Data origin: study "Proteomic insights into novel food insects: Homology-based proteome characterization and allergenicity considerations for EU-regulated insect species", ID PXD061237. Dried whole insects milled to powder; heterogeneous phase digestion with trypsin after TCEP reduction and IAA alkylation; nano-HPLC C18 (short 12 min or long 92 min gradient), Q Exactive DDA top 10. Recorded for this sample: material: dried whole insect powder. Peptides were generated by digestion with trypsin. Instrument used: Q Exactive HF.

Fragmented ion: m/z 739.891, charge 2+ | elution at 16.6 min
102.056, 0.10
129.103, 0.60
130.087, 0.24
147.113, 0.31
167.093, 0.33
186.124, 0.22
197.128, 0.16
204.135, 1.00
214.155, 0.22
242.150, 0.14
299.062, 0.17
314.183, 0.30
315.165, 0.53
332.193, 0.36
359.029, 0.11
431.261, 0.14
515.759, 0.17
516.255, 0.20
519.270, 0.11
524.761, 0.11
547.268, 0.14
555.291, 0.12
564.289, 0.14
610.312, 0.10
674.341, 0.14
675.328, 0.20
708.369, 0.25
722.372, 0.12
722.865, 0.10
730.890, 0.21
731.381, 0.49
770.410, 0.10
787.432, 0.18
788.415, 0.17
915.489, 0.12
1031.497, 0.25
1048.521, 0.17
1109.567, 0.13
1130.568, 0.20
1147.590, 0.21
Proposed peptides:
1. QLQH[Carbamidomethyl]QLNEVQGK (fairly high, 90%)
Mods: carbamidomethylation on H4
Calculated monoisotopic mass: 1477.7637 Da
Bond coverage: 9 of 11
From protein: Myosin heavy chain isoform L (Mhc, A0A1B1NJ80)
Measured neutral mass: 1477.767 Da
Annotated peaks: y2 (204.135), y1-H2O (129.103), y3-NH3 (315.165), precursor-NH3(2+) (731.381), y3 (332.193), y1 (147.113), y3-H2O (314.183), b8-NH3 (1031.497), y1-NH3 (130.087), y2-H2O (186.124), a2 (214.155), b9 (1147.590), precursor-H2O(2+) (730.890), b5-NH3 (675.328), b9-NH3 (1130.568), b8-NH3(2+) (516.255), y7 (787.432), b8 (1048.521), b8-H2O(2+) (515.759), b6-NH3 (788.415), b4 (564.289), y4 (431.261), b4-NH3 (547.268), y6 (674.341), b2 (242.150), y9 (1109.567), y9(2+) (555.291), y8 (915.489), b8(2+) (524.761), y10-H2O(2+) (610.312), E immonium (102.056), y7-NH3 (770.410)